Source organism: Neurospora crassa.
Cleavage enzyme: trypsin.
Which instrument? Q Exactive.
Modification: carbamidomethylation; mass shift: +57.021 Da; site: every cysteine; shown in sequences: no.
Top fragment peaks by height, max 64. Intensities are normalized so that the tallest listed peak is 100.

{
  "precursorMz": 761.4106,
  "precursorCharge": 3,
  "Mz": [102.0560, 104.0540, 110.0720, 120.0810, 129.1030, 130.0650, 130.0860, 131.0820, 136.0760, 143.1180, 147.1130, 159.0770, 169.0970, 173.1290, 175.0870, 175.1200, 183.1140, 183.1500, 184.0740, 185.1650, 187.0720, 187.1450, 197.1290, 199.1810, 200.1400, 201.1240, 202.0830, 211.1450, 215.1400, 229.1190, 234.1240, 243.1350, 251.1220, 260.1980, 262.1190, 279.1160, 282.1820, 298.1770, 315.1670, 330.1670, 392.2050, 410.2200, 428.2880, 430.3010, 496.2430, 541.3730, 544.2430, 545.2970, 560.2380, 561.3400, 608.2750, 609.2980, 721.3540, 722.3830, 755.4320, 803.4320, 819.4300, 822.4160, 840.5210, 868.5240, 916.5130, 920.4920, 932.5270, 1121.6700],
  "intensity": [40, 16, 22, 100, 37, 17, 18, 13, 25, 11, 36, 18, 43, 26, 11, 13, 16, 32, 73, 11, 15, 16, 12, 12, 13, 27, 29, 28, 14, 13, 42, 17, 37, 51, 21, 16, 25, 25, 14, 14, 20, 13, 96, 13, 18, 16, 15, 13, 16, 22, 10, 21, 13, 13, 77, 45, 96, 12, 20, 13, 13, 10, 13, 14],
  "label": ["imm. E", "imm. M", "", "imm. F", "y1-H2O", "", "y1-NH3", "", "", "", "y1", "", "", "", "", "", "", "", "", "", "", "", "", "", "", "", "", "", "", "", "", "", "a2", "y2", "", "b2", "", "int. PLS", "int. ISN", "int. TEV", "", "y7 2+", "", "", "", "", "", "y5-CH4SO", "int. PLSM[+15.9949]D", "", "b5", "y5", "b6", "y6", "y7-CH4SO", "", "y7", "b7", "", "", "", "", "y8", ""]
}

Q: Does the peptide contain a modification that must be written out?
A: Yes. What should be reported: oxidation on M17.

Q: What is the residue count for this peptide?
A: 20 residues in total.

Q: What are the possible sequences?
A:
1) MFTEVLTTISNIIPLSM[+15.9949]DLK	90%